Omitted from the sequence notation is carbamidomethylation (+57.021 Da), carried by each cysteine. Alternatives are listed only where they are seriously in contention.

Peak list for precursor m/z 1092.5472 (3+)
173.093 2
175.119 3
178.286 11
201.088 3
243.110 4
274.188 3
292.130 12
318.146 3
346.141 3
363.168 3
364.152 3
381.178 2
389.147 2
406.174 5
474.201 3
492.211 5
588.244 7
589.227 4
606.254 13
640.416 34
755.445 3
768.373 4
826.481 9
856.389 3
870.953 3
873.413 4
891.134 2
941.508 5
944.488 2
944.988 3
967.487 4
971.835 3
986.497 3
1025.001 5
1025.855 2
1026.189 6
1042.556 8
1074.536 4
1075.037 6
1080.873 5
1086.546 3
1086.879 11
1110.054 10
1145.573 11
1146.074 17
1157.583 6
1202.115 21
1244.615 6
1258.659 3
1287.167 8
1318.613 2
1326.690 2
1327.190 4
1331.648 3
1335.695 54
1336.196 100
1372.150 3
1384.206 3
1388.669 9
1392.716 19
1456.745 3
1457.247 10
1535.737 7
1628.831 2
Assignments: 175.119 (y1 +R), 274.188 (y2 +V), 640.416 (y6), 755.445 (y7 +D), 826.481 (y8 +A), 941.508 (y9 +D), 1042.556 (y10 +T), 1157.583 (y11 +D), 1244.615 (y12 +S), 1331.648 (y13 +S), 1388.669 (y14 +G), 1535.737 (y15 +F), 768.373 (y15++), 967.487 (y18++ +REI), 1025.001 (y19++ +D), 1074.536 (y20++ +V), 1110.054 (y21++ +A), 1145.573 (y22++ +A), 1202.115 (y23++ +L), 1258.659 (y24++ +I), 1287.167 (y25++ +G), 1335.695 (y26++ +P), 1392.716 (y27++ +N), 1456.745 (y28++ +Q), 1025.855 (y29+++ +Y), 201.088 (b2 +EA), 364.152 (b3 +Y), 492.211 (b4 +Q), 606.254 (b5 +N), 873.413 (b8 +PGI), 986.497 (b9 +L), 870.953 (b16++), 944.488 (b17++ +F), 1318.613 (b25++), 1326.690 (y26-H2O++), 1327.190 (y26-NH3++), 1384.206 (y27-NH3++), 346.141 (b3-H2O), 474.201 (b4-H2O), 588.244 (b5-H2O), 589.227 (b5-NH3), 856.389 (b8-NH3), 173.093 (a2), 1086.546 (prec-H2O+++), 1086.879 (prec-NH3+++), 243.110 (int QN), 292.130 (int YQ), 363.168 (int AYQ), 406.174 (int YQN), 944.988 (b17++ M+1), 1026.189 (y29+++ M+1), 1075.037 (y20++ M+1), 1146.074 (y22++ M+1), 1336.196 (y26++ M+1), 1457.247 (y28++ M+1)
Proposed peptide: EAYQNPGILAAVDREIFGSSDTDADPVAVVR
Confidence: 99%
Alternative assignments: none found
Formula: C142H223N39O50 | Calculated monoisotopic mass: 3274.6106 Da | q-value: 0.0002 | Organism: Escherichia coli

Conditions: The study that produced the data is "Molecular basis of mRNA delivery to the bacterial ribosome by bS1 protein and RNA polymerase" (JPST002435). The biological source of the sample is Escherichia coli. Enzyme used for proteolysis: trypsin. Fragmentation was carried out by HCD, with Orbitrap Fusion Lumos as the instrument.